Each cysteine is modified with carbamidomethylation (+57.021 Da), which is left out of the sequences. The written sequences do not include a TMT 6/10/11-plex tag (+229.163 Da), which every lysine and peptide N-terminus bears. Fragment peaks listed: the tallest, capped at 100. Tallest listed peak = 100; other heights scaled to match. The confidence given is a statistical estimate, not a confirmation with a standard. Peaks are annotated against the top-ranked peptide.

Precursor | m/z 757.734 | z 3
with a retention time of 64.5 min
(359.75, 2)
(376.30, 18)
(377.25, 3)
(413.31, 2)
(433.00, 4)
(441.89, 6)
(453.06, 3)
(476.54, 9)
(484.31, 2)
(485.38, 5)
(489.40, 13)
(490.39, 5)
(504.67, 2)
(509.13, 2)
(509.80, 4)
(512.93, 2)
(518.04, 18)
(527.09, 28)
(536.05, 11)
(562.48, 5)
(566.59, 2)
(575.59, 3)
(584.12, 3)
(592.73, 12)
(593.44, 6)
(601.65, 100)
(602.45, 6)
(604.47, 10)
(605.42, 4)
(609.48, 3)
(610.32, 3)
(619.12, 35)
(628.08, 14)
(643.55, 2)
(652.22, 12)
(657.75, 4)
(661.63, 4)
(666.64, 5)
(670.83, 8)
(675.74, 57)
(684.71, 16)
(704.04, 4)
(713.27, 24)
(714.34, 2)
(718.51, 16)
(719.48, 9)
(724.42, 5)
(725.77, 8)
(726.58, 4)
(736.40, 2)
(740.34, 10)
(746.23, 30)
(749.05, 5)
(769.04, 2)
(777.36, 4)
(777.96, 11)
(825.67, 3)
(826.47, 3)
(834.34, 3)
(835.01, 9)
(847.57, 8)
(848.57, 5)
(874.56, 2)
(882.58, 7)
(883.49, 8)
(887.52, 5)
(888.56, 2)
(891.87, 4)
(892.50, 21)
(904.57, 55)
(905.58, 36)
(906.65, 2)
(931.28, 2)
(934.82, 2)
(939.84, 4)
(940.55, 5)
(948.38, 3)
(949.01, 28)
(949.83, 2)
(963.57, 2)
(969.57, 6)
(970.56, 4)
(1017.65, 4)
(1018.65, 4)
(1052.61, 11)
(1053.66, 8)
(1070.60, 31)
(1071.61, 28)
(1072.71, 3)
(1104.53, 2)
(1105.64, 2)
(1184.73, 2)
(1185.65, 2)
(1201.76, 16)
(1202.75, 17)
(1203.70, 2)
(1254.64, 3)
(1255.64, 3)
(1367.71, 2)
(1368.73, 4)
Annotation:
m/z 376.30: y1+
m/z 377.25: y1+ 13C
m/z 413.31: b5++
m/z 489.40: y2+
m/z 490.39: y2+ 13C
m/z 527.09: b8-H2O++
m/z 536.05: b8++
m/z 601.65: y9++
m/z 604.47: y3+
m/z 605.42: y3+ 13C
m/z 609.48: b3+
m/z 619.12: b10-H2O++
m/z 628.08: b10++
m/z 652.22: y10++
m/z 675.74: b11-H2O++
m/z 684.71: b11++
m/z 713.27: b12++
m/z 718.51: y4+
m/z 719.48: y4+ 13C
m/z 724.42: b4+
m/z 847.57: y5+
m/z 848.57: y5+ 13C
m/z 882.58: b6+
m/z 904.57: y6+
m/z 905.58: y6+ 13C
m/z 969.57: b7+
m/z 970.56: b7+ 13C
m/z 1017.65: y7+
m/z 1018.65: y7+ 13C
m/z 1052.61: b8-H2O+
m/z 1053.66: b8-H2O+ 13C
m/z 1070.60: b8+
m/z 1184.73: y9-NH3+
m/z 1185.65: y9-NH3+ 13C
m/z 1201.76: y9+
m/z 1254.64: b10+
m/z 1367.71: b11+
Possible peptides:
1. HIEDTGSTPSIGENDLK, 99%
PTMs: only the fixed ones
Elemental formula: C91[13C]8H161N23[15N]2O35
Theoretical neutral mass: 2270.1796 Da
Intensity explained: 61%
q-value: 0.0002
Species: Homo sapiens
Stretches of unproven order: H1-E3, P9-S10

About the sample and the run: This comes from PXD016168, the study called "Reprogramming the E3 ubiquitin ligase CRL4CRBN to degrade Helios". The origin of the sample is Homo sapiens. The sample: run type: fraction series; strain: Jurkat; material: cells; health: T-cell acute lymphoblastic leukemia cell line; time: 4 hours; tmt channels: vehicle (DMSO) x3, ALV1 1 µM, ALV2 1 µM; fraction: 22. Digestion enzyme: trypsin. Fragmentation by CID; spectra measured on Orbitrap Fusion Lumos. Fragments were measured at unit resolution, so match them within 0.5 m/z.